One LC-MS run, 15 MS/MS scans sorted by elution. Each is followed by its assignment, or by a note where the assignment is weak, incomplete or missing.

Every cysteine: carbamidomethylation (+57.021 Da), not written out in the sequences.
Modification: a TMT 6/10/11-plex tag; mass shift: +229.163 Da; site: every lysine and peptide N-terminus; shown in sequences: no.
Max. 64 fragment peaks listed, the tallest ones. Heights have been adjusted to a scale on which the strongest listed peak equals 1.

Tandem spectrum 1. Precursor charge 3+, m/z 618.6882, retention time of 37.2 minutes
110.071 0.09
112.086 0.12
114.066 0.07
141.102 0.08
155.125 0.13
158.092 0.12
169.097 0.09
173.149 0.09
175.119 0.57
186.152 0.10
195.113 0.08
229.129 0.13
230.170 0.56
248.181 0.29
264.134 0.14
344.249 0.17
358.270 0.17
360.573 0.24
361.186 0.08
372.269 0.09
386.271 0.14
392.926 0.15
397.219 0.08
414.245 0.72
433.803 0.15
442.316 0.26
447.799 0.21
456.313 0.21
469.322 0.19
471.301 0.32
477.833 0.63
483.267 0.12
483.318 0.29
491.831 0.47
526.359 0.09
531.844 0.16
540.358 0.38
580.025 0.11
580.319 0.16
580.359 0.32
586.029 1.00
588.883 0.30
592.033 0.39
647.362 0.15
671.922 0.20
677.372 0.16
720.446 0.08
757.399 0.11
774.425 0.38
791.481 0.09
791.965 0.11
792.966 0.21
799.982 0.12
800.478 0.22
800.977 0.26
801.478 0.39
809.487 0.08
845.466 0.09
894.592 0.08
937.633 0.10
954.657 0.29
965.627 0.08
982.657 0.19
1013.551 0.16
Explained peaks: 112.086 is imm(R-NH3), 141.102 is internal-PA-CO, 158.092 is y1-NH3, 169.097 is internal-PA, 175.119 is y1, 195.113 is internal-PP, 229.129 is y2-NH3, 230.170 is whole tag, 372.269 is b2(2+), 386.271 is b1, 397.219 is y4-NH3, 414.245 is y4, 447.799 is b4-NH3(2+), 456.313 is b4(2+), 483.267 is y5-H3PO4, 483.318 is b5-NH3(2+), 491.831 is b5(2+), 531.844 is b6-NH3(2+), 540.358 is b6(2+), 580.319 is y6-H3PO4, 586.029 is precursor-H3PO4(3+), 588.883 is b7(2+), 671.922 is b9-H3PO4(2+), 677.372 is y7-H3PO4, 720.446 is b10-H3PO4(2+), 774.425 is y8-H3PO4, 791.481 is b12-H3PO4(2+), 845.466 is y9-H3PO4, 894.592 is b4-NH3, 954.657 is a5, 965.627 is b5-NH3, 982.657 is b5, 1013.551 is y11-H3PO4
Proposed peptides:
  RKPAAPPPS(ph)PAAR | confident
Molecular formula: C74[13C]8H139N22[15N]2O22P; Mass error: -0.8 ppm; Precursor neutral mass: 1853.043 Da

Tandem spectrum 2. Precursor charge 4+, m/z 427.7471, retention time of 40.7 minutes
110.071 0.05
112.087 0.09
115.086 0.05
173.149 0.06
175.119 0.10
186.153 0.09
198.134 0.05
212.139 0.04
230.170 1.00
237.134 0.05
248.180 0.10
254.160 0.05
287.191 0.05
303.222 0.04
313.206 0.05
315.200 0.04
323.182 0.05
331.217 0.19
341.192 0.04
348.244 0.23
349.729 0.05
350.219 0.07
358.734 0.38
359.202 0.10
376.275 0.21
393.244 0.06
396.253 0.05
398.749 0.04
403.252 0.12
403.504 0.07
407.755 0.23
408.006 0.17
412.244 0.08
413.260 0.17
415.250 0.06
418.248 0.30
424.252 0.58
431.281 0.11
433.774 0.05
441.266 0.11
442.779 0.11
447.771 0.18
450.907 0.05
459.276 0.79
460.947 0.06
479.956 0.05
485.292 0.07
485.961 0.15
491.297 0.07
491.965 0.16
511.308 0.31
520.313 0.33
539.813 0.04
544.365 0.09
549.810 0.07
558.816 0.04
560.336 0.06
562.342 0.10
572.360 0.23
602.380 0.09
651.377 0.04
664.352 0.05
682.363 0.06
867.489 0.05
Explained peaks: 112.087 is imm(R-NH3), 230.170 is whole tag, 303.222 is a1, 323.182 is internal-PSR-H2O, 331.217 is b1, 341.192 is internal-PSR, 349.729 is y4-H2O(2+), 350.219 is y4-NH3(2+), 358.734 is y4(2+), 376.275 is y1, 393.244 is y5-H3PO4(2+), 403.252 is precursor-H3PO4(4+), 403.504 is precursor-H3PO4(4+) iso1, 413.260 is b5(2+), 431.281 is a2, 441.266 is b2-H2O, 447.771 is b6-H3PO4(2+), 459.276 is b2, 539.813 is b8-H3PO4(2+), 544.365 is a3, 572.360 is b3, 602.380 is y3-NH3
Proposed peptides:
  TQIPRS(ph)PSRK | confident
Molecular formula: C65[13C]8H129N20[15N]2O22P; Mass error: -0.3 ppm; Precursor neutral mass: 1706.959 Da

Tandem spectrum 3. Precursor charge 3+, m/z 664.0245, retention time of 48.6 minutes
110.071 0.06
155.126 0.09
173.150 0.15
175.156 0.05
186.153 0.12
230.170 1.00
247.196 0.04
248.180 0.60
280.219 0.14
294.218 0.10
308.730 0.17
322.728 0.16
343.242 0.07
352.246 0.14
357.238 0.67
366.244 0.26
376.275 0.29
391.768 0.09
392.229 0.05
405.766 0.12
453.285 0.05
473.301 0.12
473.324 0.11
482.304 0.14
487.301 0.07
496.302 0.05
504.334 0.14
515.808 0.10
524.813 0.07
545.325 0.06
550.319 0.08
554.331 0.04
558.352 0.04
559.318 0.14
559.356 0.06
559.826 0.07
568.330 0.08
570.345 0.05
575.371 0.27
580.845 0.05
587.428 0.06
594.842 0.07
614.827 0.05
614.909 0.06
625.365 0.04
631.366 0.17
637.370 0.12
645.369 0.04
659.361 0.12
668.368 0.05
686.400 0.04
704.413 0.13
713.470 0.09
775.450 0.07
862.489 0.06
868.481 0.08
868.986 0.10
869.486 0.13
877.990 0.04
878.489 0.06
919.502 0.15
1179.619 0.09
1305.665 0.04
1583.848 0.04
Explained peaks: 230.170 is whole tag, 294.218 is b1(2+), 322.728 is b2(2+), 357.238 is b3-H3PO4(2+), 376.275 is y1, 405.766 is b4-H3PO4(2+), 504.334 is y2, 515.808 is b6-H3PO4(2+), 559.318 is b7-H3PO4(2+), 575.371 is y3, 587.428 is b1, 594.842 is b8-H3PO4(2+), 631.366 is precursor-H3PO4(3+), 659.361 is b9-H3PO4(2+), 686.400 is y4-H2O, 704.413 is y4, 713.470 is b3-H3PO4, 775.450 is y5, 862.489 is y6, 919.502 is y7, 1179.619 is y9, 1305.665 is y11-H3PO4
Proposed peptides:
  KGS(ph)PYGSAEAQK | confident
Molecular formula: C76[13C]12H144N18[15N]3O28P; Mass error: -1.2 ppm; Precursor neutral mass: 1989.052 Da

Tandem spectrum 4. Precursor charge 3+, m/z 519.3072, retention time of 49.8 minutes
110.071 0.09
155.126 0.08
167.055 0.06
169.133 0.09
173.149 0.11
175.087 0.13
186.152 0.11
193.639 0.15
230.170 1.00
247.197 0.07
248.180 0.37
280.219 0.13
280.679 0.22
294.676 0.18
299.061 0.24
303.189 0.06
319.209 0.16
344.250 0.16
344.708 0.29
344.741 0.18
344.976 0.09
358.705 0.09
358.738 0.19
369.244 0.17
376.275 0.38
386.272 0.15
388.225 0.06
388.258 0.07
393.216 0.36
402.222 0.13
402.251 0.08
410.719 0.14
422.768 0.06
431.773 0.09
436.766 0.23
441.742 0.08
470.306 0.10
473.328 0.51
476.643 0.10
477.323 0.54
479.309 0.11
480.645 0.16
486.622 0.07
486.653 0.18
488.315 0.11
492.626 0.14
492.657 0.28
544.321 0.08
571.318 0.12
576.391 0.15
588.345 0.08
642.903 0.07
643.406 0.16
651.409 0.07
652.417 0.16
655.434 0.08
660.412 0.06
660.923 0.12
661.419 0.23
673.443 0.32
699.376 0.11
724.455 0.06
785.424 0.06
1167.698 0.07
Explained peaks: 230.170 is whole tag, 358.738 is b2(2+), 376.275 is y1, 402.251 is b3(2+), 436.766 is b4-H3PO4(2+), 473.328 is y2, 486.653 is precursor-H3PO4(3+), 655.434 is y4-H3PO4
Proposed peptides:
  KESS(ph)LPK | tentative
  KES(ph)SLPK | tentative
The doubt is over which residue is modified.
Precursor neutral mass: 1554.900 Da

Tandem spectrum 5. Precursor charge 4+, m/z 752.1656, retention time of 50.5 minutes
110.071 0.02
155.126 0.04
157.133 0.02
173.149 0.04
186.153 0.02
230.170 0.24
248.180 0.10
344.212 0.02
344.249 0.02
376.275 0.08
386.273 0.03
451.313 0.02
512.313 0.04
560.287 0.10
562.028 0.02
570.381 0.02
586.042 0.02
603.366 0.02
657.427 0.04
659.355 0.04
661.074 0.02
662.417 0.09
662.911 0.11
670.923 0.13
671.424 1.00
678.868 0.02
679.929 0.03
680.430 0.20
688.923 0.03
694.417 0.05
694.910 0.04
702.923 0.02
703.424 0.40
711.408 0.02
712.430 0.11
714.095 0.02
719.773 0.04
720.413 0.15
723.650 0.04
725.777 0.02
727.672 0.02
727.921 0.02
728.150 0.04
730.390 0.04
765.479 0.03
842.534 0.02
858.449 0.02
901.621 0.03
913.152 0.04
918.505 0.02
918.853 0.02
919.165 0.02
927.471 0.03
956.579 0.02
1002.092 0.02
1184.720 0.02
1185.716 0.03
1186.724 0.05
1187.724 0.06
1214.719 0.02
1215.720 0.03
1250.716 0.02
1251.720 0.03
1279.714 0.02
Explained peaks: 230.170 is whole tag, 344.212 is b1, 376.275 is y1, 451.313 is y4(2+), 560.287 is b3, 562.028 is y9(3+), 659.355 is b4, 661.074 is y12(3+), 727.672 is precursor-H3PO4(4+), 727.921 is precursor-H3PO4(4+) iso1, 730.390 is b5, 842.534 is y9(2+), 858.449 is b6, 901.621 is y4, 927.471 is b7-H3PO4
Proposed peptides:
  NTDVAQS(ph)PEAPKQEAPAKK | fairly confident
Molecular formula: C117[13C]16H222N29[15N]4O42P; Mass error: -2.4 ppm; Precursor neutral mass: 3004.633 Da

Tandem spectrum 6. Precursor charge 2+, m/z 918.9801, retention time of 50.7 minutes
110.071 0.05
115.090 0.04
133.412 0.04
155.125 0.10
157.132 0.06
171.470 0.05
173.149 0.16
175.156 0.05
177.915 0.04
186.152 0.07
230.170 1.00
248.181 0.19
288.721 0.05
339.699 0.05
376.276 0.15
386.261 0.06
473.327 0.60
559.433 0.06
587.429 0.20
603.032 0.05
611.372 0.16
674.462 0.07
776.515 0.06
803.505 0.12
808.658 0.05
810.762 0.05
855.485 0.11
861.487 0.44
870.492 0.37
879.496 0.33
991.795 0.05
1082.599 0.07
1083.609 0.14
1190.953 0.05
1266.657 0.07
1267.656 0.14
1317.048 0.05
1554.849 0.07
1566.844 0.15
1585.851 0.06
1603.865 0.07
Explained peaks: 230.170 is whole tag, 376.276 is y1, 473.327 is y2, 559.433 is a1, 587.429 is b1, 674.462 is b2, 803.505 is b3, 1266.657 is b7-H3PO4
Proposed peptides:
  KSECFSS(ph)PK | fairly confident
  KSECFS(ph)SPK | doubtful
The doubt is over which residue is modified.
Molecular formula: C69[13C]12H133N15[15N]3O25PS; Mass error: -0.3 ppm; Precursor neutral mass: 1835.946 Da

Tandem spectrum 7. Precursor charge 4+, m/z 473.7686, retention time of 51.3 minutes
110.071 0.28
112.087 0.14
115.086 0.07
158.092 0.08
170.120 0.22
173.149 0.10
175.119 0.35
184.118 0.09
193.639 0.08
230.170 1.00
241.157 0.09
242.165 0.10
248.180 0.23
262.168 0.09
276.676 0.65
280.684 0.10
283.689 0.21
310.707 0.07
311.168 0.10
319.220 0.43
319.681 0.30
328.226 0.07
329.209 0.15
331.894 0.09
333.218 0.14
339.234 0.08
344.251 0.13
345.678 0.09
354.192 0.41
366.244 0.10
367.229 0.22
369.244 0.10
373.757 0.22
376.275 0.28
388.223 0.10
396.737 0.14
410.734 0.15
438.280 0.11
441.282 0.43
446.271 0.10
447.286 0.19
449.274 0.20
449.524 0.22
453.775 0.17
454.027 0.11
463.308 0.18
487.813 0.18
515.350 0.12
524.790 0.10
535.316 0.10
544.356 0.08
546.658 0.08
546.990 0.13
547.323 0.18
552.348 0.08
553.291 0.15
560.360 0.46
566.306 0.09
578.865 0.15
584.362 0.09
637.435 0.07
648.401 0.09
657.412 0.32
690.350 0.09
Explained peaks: 110.071 is imm(H), 112.087 is imm(R-NH3), 158.092 is y1-NH3, 175.119 is y1, 184.118 is b1(2+), 230.170 is whole tag, 262.168 is b2(2+), 311.168 is b3-NH3(2+), 319.681 is b3(2+), 339.234 is a1, 354.192 is b4-H3PO4(2+), 367.229 is b1, 373.757 is y4(2+), 410.734 is b5-H3PO4(2+), 438.280 is y5(2+), 449.274 is precursor-H3PO4(4+), 449.524 is precursor-H3PO4(4+) iso1, 487.813 is y6(2+), 515.350 is y2-NH3, 524.790 is b7-H3PO4(2+), 544.356 is y7(2+), 578.865 is y8-H3PO4(2+)
Proposed peptides:
  HRDS(ph)IVETLKR | confident
Molecular formula: C73[13C]8H141N22[15N]2O25P; Mass error: +0.3 ppm; Precursor neutral mass: 1891.045 Da

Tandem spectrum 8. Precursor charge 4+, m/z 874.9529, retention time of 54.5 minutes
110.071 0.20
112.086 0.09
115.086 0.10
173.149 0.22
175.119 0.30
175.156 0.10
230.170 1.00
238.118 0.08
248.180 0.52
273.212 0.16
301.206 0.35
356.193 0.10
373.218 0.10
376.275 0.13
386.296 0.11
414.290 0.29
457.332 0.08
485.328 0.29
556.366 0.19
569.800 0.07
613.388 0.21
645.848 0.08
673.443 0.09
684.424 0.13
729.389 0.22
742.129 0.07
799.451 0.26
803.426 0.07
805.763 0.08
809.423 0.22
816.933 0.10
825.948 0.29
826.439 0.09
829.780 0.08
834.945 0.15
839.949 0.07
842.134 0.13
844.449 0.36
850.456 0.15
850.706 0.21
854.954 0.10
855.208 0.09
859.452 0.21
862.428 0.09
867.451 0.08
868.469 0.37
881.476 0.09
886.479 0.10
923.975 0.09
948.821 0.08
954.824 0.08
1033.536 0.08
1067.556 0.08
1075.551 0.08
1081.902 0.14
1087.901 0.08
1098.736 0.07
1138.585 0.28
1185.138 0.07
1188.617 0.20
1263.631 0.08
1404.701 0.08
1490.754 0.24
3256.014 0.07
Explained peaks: 112.086 is imm(R-NH3), 175.119 is y1, 230.170 is whole tag, 273.212 is a1, 301.206 is b1, 356.193 is y3-NH3, 373.218 is y3, 386.296 is a2, 414.290 is b2, 457.332 is a3, 485.328 is b3, 556.366 is b4, 569.800 is y12(2+), 613.388 is b5, 684.424 is b6, 729.389 is y7, 799.451 is b7, 850.456 is precursor-H3PO4(4+), 850.706 is precursor-H3PO4(4+) iso1, 859.452 is y18(2+), 868.469 is b8-H2O, 886.479 is b8, 923.975 is y19(2+), 1138.585 is y12, 1490.754 is y16
Proposed peptides:
  ALAAGADSPKT(ph)EEARPSPAPGPGTPTGTPTR | tentative
  ALAAGADS(ph)PKTEEARPSPAPGPGTPTGTPTR | tentative
The doubt is over which residue is modified.
Precursor neutral mass: 3495.782 Da

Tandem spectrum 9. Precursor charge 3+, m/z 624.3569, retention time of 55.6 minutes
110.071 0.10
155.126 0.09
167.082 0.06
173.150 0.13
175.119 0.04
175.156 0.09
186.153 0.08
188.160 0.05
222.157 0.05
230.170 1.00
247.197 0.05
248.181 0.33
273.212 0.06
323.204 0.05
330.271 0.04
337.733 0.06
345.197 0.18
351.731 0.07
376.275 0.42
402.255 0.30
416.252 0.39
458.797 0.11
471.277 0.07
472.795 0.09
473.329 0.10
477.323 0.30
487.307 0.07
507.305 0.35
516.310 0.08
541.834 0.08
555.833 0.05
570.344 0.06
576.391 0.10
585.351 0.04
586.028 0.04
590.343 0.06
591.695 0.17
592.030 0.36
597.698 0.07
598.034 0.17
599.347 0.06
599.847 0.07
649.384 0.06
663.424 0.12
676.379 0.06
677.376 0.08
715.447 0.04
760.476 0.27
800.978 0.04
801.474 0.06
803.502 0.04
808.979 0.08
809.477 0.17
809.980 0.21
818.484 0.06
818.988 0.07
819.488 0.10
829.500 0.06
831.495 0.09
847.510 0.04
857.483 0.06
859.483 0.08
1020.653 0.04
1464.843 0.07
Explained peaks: 230.170 is whole tag, 345.197 is b1, 351.731 is b2(2+), 376.275 is y1, 416.252 is b3(2+), 472.795 is b4(2+), 477.323 is y2, 507.305 is b5-H3PO4(2+), 555.833 is b6-H3PO4(2+), 576.391 is y3, 591.695 is precursor-H3PO4(3+), 599.347 is b7-H3PO4(2+), 599.847 is b7-H3PO4(2+) iso1, 663.424 is y4, 760.476 is y5, 803.502 is a3, 829.500 is y6-H3PO4, 831.495 is b3
Proposed peptides:
  DKEIS(ph)PSVTK | confident
Molecular formula: C71[13C]12H143N15[15N]3O27P; Mass error: +3.6 ppm; Precursor neutral mass: 1870.049 Da

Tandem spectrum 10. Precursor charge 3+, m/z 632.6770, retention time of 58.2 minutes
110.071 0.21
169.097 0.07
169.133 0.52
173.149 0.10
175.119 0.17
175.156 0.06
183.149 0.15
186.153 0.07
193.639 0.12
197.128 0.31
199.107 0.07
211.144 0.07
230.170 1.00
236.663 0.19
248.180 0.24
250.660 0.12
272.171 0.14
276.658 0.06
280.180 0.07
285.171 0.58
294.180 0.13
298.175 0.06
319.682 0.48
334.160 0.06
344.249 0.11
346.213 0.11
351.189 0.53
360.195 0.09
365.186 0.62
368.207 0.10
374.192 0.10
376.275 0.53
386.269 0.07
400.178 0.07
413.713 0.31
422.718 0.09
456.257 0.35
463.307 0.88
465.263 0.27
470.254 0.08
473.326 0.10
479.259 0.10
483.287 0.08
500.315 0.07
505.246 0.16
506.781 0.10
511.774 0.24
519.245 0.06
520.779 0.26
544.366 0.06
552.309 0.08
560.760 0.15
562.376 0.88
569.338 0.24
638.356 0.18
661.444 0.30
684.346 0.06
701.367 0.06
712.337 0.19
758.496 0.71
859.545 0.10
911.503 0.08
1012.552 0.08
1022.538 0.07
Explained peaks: 169.133 is internal-PV-CO, 183.149 is internal-PL-CO, 193.639 is b1(2+), 197.128 is internal-PV, 199.107 is internal-TP, 211.144 is internal-PL, 230.170 is whole tag, 250.660 is b2(2+), 285.171 is b3-H3PO4(2+), 298.175 is internal-TPV, 334.160 is b3(2+), 365.186 is b4-H3PO4(2+), 376.275 is y1, 386.269 is b1, 413.713 is b5-H3PO4(2+), 463.307 is y2, 470.254 is b6-H3PO4(2+), 483.287 is b2-NH3, 500.315 is b2, 519.245 is b6(2+), 520.779 is b7-H3PO4(2+), 544.366 is y3-H2O, 560.760 is b7-H2O(2+), 562.376 is y3, 569.338 is b3-H3PO4, 661.444 is y4, 758.496 is y5, 859.545 is y6
Proposed peptides:
  RNS(ph)CPLTPVVSK | confident
Molecular formula: C73[13C]8H141N20[15N]2O25PS; Mass error: -0.7 ppm; Precursor neutral mass: 1895.009 Da

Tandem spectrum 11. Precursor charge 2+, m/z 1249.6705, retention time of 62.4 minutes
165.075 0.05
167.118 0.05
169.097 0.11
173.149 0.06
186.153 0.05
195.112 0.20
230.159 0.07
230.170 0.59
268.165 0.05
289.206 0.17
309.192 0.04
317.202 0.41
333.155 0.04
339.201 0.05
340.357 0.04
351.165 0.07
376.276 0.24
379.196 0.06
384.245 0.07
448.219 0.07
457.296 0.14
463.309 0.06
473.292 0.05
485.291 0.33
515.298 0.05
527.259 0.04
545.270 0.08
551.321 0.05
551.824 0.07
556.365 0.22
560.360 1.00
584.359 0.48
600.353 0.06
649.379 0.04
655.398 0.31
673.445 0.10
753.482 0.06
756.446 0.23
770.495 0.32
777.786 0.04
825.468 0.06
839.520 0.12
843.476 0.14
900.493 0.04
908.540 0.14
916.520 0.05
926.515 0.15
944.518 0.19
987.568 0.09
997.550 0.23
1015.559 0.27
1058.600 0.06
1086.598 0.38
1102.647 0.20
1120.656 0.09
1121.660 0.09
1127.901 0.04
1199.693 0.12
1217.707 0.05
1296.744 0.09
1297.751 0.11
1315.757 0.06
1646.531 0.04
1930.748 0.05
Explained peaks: 167.118 is internal-PP-CO, 169.097 is internal-PA, 195.112 is internal-PP, 230.170 is whole tag, 268.165 is internal-PAV, 289.206 is a1, 317.202 is b1, 339.201 is internal-PAVA, 376.276 is y1, 379.196 is internal-PPPS, 457.296 is a3, 463.309 is y2, 485.291 is b3, 556.365 is a4, 560.360 is y3, 584.359 is b4, 655.398 is b5, 673.445 is y4, 756.446 is b6, 770.495 is y5, 825.468 is b7-H2O, 839.520 is y6-H3PO4, 843.476 is b7, 926.515 is b8-H2O, 944.518 is b8, 987.568 is a9, 997.550 is b9-H2O, 1015.559 is b9, 1058.600 is a10, 1086.598 is b10, 1120.656 is y9-H3PO4, 1121.660 is y9-H3PO4 iso1, 1217.707 is y10-H3PO4
Proposed peptides:
  SPAVATSTAAPPPPSS(ph)PLPSK | fairly confident
Molecular formula: C103[13C]8H183N24[15N]2O36P; Mass error: +1.2 ppm; Precursor neutral mass: 2497.326 Da

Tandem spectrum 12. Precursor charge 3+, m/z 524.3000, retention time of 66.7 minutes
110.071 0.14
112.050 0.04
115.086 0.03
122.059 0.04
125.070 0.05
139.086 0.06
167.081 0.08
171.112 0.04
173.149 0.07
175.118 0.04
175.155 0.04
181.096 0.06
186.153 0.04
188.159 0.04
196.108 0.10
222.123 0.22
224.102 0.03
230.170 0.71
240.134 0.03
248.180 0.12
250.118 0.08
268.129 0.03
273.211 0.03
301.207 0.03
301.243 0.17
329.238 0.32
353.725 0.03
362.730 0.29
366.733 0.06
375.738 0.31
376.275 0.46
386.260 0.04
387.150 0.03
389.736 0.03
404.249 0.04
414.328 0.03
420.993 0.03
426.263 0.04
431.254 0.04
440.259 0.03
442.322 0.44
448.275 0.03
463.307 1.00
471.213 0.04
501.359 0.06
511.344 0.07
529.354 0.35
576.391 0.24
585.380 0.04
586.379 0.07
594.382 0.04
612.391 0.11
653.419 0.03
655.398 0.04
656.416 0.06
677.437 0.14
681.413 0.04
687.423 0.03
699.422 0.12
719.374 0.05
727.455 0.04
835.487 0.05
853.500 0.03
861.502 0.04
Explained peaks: 230.170 is whole tag, 301.243 is a1, 329.238 is b1, 376.275 is y1, 414.328 is a2, 442.322 is b2, 463.307 is y2, 501.359 is a3, 511.344 is b3-H2O, 529.354 is b3, 576.391 is y3, 612.391 is b4-H2O, 677.437 is y4, 699.422 is b5-H3PO4
Proposed peptides:
  VLSTS(ph)PTISK | leaning
  VLST(ph)SPTISK | doubtful
The doubt is over which residue is modified.
Precursor neutral mass: 1569.878 Da

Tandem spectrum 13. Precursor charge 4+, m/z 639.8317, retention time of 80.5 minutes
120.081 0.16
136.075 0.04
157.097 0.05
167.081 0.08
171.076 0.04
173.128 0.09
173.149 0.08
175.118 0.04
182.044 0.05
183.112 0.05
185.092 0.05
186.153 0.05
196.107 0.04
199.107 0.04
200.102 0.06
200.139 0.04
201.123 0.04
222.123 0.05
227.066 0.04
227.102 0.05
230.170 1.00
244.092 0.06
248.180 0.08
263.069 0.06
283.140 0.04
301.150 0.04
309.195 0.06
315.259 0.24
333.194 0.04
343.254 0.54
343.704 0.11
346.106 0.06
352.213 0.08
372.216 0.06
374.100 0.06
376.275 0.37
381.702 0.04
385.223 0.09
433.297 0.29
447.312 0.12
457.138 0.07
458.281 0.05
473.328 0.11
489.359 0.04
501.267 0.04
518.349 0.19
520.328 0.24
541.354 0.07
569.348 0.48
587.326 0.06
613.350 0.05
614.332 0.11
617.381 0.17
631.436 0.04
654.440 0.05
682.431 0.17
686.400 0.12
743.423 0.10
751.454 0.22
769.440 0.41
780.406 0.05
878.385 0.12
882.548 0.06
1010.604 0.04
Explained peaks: 157.097 is internal-PS-CO, 167.081 is internal-PS-H2O, 173.128 is internal-IS-CO, 183.112 is internal-IS-H2O, 185.092 is internal-PS, 199.107 is internal-PE-CO, 200.102 is internal-AQ, 201.123 is internal-IS, 227.102 is internal-PE, 230.170 is whole tag, 244.092 is internal-QD, 263.069 is internal-DM(ox), 283.140 is internal-TAQ-H2O, 301.150 is internal-TAQ, 309.195 is y4(2+), 315.259 is a1, 343.254 is b1, 343.704 is y5-H3PO4(2+), 376.275 is y1, 433.297 is y2, 520.328 is y3, 541.354 is a3, 569.348 is b3, 617.381 is y4, 654.440 is a4, 682.431 is b4, 686.400 is y5-H3PO4, 751.454 is b5-H2O, 882.548 is b6, 1010.604 is b7
Proposed peptides:
  IPEISIQDM(ox)TAQVTS(ph)PSGK | confident
Molecular formula: C101[13C]8H185N24[15N]2O39PS; Mass error: +0.7 ppm; Precursor neutral mass: 2555.298 Da

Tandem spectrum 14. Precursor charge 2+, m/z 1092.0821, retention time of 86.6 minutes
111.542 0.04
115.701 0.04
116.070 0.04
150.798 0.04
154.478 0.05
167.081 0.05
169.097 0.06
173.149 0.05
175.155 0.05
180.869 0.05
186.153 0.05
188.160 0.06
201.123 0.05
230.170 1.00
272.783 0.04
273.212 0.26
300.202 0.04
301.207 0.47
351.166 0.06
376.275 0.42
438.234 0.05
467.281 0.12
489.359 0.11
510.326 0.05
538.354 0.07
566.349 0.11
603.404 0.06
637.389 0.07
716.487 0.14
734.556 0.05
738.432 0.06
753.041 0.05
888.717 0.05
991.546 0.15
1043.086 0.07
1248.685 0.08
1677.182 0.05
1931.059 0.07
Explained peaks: 201.123 is internal-TV, 230.170 is whole tag, 273.212 is a1, 301.207 is b1, 376.275 is y1, 467.281 is b3-H3PO4, 489.359 is y2, 566.349 is b4-H3PO4, 603.404 is y3, 637.389 is b5-H3PO4, 716.487 is y4, 738.432 is b6-H3PO4, 991.546 is y6, 1043.086 is precursor-H3PO4(2+), 1248.685 is y9
Proposed peptides:
  APS(ph)VATVGSICDLNLK | confident
Molecular formula: C86[13C]8H162N21[15N]2O31PS; Mass error: +1.0 ppm; Precursor neutral mass: 2182.150 Da

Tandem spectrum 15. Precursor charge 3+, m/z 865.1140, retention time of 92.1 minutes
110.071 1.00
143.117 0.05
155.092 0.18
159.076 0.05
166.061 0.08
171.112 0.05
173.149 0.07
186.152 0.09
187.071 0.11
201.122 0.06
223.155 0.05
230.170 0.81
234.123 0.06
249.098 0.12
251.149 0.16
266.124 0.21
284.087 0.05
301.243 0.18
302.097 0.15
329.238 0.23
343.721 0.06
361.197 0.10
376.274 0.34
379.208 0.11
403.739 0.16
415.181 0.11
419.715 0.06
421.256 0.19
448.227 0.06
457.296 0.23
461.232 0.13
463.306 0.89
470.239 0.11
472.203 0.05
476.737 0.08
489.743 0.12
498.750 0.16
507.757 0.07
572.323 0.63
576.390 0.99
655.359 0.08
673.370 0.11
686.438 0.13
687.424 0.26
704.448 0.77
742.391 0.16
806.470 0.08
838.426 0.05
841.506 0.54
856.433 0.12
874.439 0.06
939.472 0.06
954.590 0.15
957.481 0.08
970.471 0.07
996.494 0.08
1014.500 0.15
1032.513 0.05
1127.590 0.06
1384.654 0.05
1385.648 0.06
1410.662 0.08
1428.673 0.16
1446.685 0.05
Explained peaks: 110.071 is imm(H), 143.117 is internal-GL-CO, 159.076 is internal-GE-CO, 171.112 is internal-GL, 187.071 is internal-GE, 201.122 is internal-LS, 223.155 is y2-H2O(2+), 230.170 is whole tag, 251.149 is internal-IH, 266.124 is internal-HQ, 284.087 is internal-GED-H2O, 301.243 is a1, 302.097 is internal-GED, 329.238 is b1, 343.721 is y4-H2O(2+), 376.274 is y1, 379.208 is internal-IHQ, 415.181 is internal-LGED, 421.256 is y5(2+), 457.296 is b2, 463.306 is y2, 572.323 is b3, 576.390 is y3, 655.359 is b4-H2O, 673.370 is b4, 686.438 is y4-H2O, 687.424 is y4-NH3, 704.448 is y4, 742.391 is b5-H2O, 841.506 is y5, 856.433 is b6-H2O, 874.439 is b6, 954.590 is y6, 957.481 is b7-H3PO4, 1014.500 is b8-H3PO4, 1127.590 is b9-H3PO4, 1428.673 is b12-H3PO4
Proposed peptides:
  VQDTSNT(ph)GLGEDIIHQLSK | leaning
  VQDTS(ph)NTGLGEDIIHQLSK | doubtful
The doubt is over which residue is modified.
Precursor neutral mass: 2592.320 Da

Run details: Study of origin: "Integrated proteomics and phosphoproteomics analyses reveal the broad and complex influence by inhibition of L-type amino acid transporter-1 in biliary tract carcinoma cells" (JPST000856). The sample was obtained from Homo sapiens. The sample: strain: HuCCT1; material: biliary tract cancer cells; extract: IMAC phosphopeptide enrichment. Enzymatic digestion was performed using trypsin. The mass spectrometer was Q Exactive.